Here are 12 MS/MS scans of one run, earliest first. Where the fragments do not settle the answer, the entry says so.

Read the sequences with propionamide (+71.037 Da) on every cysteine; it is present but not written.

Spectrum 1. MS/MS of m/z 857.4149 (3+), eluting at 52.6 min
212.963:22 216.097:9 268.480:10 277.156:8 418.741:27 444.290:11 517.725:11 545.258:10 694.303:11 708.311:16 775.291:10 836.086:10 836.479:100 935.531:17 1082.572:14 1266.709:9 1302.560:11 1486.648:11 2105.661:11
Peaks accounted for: 444.290: y4, 836.479: y8, 418.741: y8++, 935.531: y9 +V, 1082.572: y10 +M(ox), 1266.709: y12 +LA, 545.258: b5, 708.311: b6 +Y, 1486.648: b12, 277.156: internal-YL
Rank 1: KSVDDYQECYLAM(ox)VPSHAVVAR selected as M+2 (probable)
Elemental formula: C111H174N30O36S2; Monoisotopic mass: 2567.2148 Da; Matched intensity: 68%; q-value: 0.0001

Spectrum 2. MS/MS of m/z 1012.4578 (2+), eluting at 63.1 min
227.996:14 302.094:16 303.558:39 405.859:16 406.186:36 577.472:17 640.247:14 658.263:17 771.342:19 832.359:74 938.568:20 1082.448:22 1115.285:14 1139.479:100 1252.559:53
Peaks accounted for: 406.186: y3 +GCR, 832.359: y7, 1082.448: y9 +SY, 1139.479: y10 +G, 1252.559: y11 +L, 658.263: b6, 771.342: b7 +L, 640.247: b6-H2O
Rank 1: LDQDDALLGSYPVDDGCR selected as M+1 (probable)
Elemental formula: C84H131N23O33S; Monoisotopic mass: 2021.9000 Da; Matched intensity: 71%; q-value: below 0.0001

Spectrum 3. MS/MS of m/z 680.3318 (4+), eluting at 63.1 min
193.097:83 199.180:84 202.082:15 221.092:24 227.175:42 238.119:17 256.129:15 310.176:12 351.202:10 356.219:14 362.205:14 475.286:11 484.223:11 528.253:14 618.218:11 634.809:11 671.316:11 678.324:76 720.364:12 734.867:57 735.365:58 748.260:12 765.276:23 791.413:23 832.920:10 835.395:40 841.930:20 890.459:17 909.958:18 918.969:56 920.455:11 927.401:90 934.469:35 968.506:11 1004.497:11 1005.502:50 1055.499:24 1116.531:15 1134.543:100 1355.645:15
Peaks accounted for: 310.176: y2 +YK, 484.223: y3 +C, 927.401: y7, 1055.499: y8 +K, 528.253: y8++, 634.809: y10++ +NV, 1355.645: y11 +S, 678.324: y11++, 734.867: y12++ +I, 791.413: y13++ +I, 841.930: y14++ +T, 890.459: y15++ +P, 918.969: y16++ +G, 968.506: y17++ +V, 221.092: b2 +GY, 832.920: y14-H2O++, 909.958: y16-H2O++, 618.218: b6-NH3, 765.276: b7-NH3, 193.097: a2, 199.180: internal-II-CO, 202.082: internal-SN, 227.175: internal-II, 238.119: internal-GPT-H2O, 256.129: internal-GPT, 735.365: y12++ 13C
Rank 1: GYENGNFVGPTIISNVKPNMTCYK selected as M+1 (probable); or GYEN(deam)GNFVGPTIISNVKPNMTCYK (outside chance)
Deamidation and a 13C precursor both add about 1 Da.
Elemental formula: C120H185N31O37S2; Monoisotopic mass: 2716.2989 Da; Matched intensity: 71%; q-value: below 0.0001

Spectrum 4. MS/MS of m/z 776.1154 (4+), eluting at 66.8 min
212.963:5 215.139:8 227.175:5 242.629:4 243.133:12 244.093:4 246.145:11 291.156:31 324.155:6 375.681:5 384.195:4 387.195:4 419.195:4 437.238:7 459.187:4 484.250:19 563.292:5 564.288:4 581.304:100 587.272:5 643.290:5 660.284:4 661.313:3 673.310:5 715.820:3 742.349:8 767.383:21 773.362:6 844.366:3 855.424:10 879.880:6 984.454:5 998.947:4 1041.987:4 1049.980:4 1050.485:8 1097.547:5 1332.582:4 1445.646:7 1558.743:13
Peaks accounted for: 246.145: y2 +VQ, 773.362: y15++, 243.133: b2 +IE, 661.313: b6, 855.424: b8 +PP, 984.454: b9 +E, 1097.547: b10 +L, 742.349: y7-NH3, 1049.980: y20-H2O++, 1050.485: y20-NH3++, 215.139: a2, 324.155: internal-PPE, 437.238: internal-PPEL, 459.187: internal-PDVM(ox)
Rank 1: IEPFSSPPELPDVM(ox)KPQDSGSSANEQAVQ selected as M+1 (probable)
Elemental formula: C132H206N34O50S; Monoisotopic mass: 3099.4343 Da; Matched intensity: 25%; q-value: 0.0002

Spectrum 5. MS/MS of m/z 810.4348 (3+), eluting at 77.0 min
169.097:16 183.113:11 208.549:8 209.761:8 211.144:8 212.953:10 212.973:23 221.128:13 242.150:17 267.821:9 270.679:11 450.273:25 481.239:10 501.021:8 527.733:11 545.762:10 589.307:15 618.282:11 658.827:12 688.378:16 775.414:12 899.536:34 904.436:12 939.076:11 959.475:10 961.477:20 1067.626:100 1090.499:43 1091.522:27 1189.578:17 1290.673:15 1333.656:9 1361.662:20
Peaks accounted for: 899.536: y8, 450.273: y8++, 1067.626: y10 +PA, 589.307: b5, 688.378: b6 +V, 775.414: b7 +S, 904.436: b8 +E, 961.477: b9 +G, 481.239: b9++, 1090.499: b10 +E, 545.762: b10++, 1189.578: b11 +V, 1361.662: b13 +TA, 169.097: internal-AP
Rank 1: RLGFDVSEGEVTAPAPAACLILK selected as M+1 (probable)
Elemental formula: C108H178N28O33S; Monoisotopic mass: 2427.2832 Da; Matched intensity: 60%; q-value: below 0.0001

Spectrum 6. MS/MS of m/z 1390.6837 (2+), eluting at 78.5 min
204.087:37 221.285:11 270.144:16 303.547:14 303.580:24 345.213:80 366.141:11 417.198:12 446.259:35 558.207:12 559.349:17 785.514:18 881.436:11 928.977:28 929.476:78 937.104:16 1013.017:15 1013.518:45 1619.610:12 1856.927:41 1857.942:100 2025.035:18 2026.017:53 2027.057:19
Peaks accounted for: 345.213: y3 +PTK, 446.259: y4 +T, 559.349: y5 +L, 785.514: y7 +LL, 1856.927: y18, 928.977: y18++, 2025.035: y20 +PA, 1013.017: y20++, 417.198: b4, 270.144: b3-H2O, 929.476: y18++ 13C, 1013.518: y20++ 13C, 1857.942: y18 13C
Rank 1: SSLEYSSPAPGGCGDQTLGDLLLTPTK selected as M+2 (probable)
Elemental formula: C119H192N30O44S; Monoisotopic mass: 2777.3429 Da; Matched intensity: 70%; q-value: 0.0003

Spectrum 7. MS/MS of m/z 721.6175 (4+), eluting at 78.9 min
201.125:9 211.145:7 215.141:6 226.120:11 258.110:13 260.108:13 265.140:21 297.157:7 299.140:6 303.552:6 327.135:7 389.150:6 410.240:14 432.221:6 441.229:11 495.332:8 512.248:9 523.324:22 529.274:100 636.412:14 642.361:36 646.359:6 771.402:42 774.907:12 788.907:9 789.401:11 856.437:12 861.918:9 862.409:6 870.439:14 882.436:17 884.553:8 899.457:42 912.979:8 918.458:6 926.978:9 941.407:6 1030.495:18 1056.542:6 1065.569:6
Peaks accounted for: 432.221: y3 +QER, 529.274: y4 +P, 265.140: y4++, 642.361: y5 +L, 771.402: y6 +E, 899.457: y7 +Q, 1030.495: y8 +M, 211.145: b2 +LP, 410.240: b5 +AGA, 523.324: b6 +L, 636.412: b7 +L, 1065.569: b11, 788.907: b15++, 870.439: b16++ +Y, 926.978: b17++ +L, 512.248: y4-NH3, 882.436: y7-NH3, 441.229: y7-H2O++, 861.918: b16-NH3++, 918.458: b17-NH3++, 495.332: a6, 226.120: internal-PQ, 258.110: internal-QE, 260.108: internal-MQ, 297.157: internal-PAGA, 299.140: internal-YY-CO, 327.135: internal-YY, 389.150: internal-MQE
Rank 1: LPAGALLGEENKGYYYLMQELPQER selected as M+1 (secure)
Elemental formula: C130H200N32O40S; Monoisotopic mass: 2881.4320 Da; Matched intensity: 84%; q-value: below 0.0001

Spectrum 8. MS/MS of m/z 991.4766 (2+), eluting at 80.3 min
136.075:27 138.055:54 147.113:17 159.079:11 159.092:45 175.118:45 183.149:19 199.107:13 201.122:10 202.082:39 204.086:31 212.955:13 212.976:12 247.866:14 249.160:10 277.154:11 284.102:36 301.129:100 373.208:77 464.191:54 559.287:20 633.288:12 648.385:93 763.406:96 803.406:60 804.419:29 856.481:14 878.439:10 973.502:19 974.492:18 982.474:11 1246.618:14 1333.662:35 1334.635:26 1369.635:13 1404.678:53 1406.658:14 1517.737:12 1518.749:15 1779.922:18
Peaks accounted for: 147.113: y1 +K, 373.208: y3 +PE, 559.287: y4 +W, 803.406: y6 +PF, 1246.618: y10, 1404.678: y12 +AS, 301.129: b2 +WN, 464.191: b3 +Y, 284.102: b2-NH3, 982.474: precursor-NH3++, 249.160: internal-YI-CO, 277.154: internal-YI, 136.075: Y immonium, 159.092: W immonium
Rank 1: WNYIASSENLPFWPEK selected as M+1 (secure)
Elemental formula: C95H129N21O26; Monoisotopic mass: 1979.9418 Da; Matched intensity: 44%; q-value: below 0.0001

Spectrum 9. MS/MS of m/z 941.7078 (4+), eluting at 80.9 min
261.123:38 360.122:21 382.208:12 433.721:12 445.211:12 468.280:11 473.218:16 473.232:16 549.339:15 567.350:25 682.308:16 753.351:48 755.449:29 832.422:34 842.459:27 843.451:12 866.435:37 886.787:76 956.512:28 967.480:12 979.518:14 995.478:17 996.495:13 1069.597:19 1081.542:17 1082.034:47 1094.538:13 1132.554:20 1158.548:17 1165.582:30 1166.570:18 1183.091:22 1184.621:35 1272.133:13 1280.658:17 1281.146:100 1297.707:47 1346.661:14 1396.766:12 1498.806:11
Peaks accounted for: 832.422: y6, 995.478: y7 +Y, 1158.548: y8 +Y, 682.308: b7, 753.351: b8 +A, 866.435: b9 +I, 433.721: b9++, 979.518: b10 +I, 1094.538: b11 +D, 1165.582: b12 +A, 360.122: internal-PM(ox)D, 382.208: internal-PGLN
Rank 1: HLDSSAAAIIDAPM(ox)DIPGLNLSQQEYYPYVYYK selected as M+2 (uncertain); or HLDSSAAAIIDAPMDIP(ox)GLNLSQQEYYPYVYYK selected as M+2 (outside chance)
Same sequence; the site is what is uncertain.

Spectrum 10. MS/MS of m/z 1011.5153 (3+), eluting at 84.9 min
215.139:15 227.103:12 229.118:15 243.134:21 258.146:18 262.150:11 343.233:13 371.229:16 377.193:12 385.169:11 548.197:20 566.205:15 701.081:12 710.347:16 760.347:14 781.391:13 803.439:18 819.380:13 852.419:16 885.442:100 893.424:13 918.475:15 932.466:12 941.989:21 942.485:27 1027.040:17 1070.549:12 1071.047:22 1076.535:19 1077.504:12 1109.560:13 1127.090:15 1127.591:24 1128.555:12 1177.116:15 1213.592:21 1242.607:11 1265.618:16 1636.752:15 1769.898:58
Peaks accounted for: 377.193: y3 +MAR, 803.439: y7, 918.475: y8 +D, 1076.535: y10 +SA, 1213.592: y11 +H, 1769.898: y17, 885.442: y17++, 941.989: y18++ +I, 1027.040: y20++ +GI, 1070.549: y21++ +S, 1127.090: y22++ +L, 566.205: b5, 548.197: b5-H2O, 760.347: b7-H2O, 215.139: internal-TL, 229.118: internal-DI, 371.229: internal-LSGI, 942.485: y18++ 13C, 1071.047: y21++ 13C, 1127.591: y22++ 13C
Rank 1: ESSFDIVLSGIIPGSTTLHSADILAEMAR selected as M+2 (probable)
Elemental formula: C132H216N34O45S; Monoisotopic mass: 3029.5380 Da; Matched intensity: 63%; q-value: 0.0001

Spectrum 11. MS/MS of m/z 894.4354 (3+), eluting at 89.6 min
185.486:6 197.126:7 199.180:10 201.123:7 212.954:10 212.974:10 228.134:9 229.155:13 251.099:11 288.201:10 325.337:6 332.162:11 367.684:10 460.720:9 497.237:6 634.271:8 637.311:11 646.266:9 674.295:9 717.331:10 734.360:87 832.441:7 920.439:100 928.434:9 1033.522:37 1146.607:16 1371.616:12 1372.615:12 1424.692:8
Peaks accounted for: 637.311: y4, 734.360: y5 +P, 367.684: y5++, 920.439: y6 +W, 460.720: y6++, 1033.522: y7 +I, 1146.607: y8 +L, 1424.692: y10 +DY, 497.237: b4, 1371.616: b13, 717.331: y5-NH3, 332.162: b3-H2O, 201.123: internal-SL, 1372.615: b13 13C
Rank 1: TTFFGGNSLSMIDYLIWPWFER selected as M+1 (probable)
Elemental formula: C129H178N28O33S; Monoisotopic mass: 2679.2832 Da; Matched intensity: 72%; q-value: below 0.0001

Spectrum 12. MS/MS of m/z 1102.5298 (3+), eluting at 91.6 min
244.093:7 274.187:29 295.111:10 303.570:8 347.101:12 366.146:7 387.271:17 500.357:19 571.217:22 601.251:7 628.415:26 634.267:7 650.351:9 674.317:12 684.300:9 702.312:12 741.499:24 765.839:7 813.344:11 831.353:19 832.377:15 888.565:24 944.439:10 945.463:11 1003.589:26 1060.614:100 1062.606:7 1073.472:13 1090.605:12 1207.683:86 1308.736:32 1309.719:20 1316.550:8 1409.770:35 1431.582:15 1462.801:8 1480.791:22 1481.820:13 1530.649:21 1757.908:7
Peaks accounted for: 274.187: y2 +VR, 387.271: y3 +L, 500.357: y4 +L, 628.415: y5 +Q, 741.499: y6 +I, 888.565: y7 +F, 1003.589: y8 +D, 1060.614: y9 +G, 1207.683: y10 +F, 1308.736: y11 +T, 1409.770: y12 +T, 1480.791: y13 +A, 702.312: b6, 831.353: b7 +E, 944.439: b8 +L, 1073.472: b9 +E, 1316.550: b11 +NE, 1431.582: b12 +D, 1530.649: b13 +V, 1462.801: y13-H2O, 1757.908: y15-NH3, 571.217: b5-H2O, 684.300: b6-H2O, 813.344: b7-H2O, 674.317: a6, 244.093: internal-EN, 295.111: internal-YM, 347.101: internal-CDG, 366.146: internal-YMA
Rank 1: ELCDGLELENEDVYMATTFGDFIQLLVR selected as M+1 (secure)
Elemental formula: C146H226N34O49S2; Monoisotopic mass: 3303.5679 Da; Matched intensity: 85%; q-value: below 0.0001

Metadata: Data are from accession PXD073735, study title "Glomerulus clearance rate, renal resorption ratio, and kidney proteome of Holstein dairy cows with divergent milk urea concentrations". The sample under study is from Bos taurus. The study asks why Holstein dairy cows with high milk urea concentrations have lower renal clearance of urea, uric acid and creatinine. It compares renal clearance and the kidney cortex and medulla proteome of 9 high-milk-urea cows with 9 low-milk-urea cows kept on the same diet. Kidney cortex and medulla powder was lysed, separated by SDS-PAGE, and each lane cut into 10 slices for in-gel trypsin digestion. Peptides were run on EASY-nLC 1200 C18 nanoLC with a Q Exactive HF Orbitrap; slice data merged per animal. Sample details: strain: German Holstein; material: kidney cortex and medulla; medium: total mixed ration, 15% crude protein. Proteolysis: trypsin. Run on Q Exactive HF.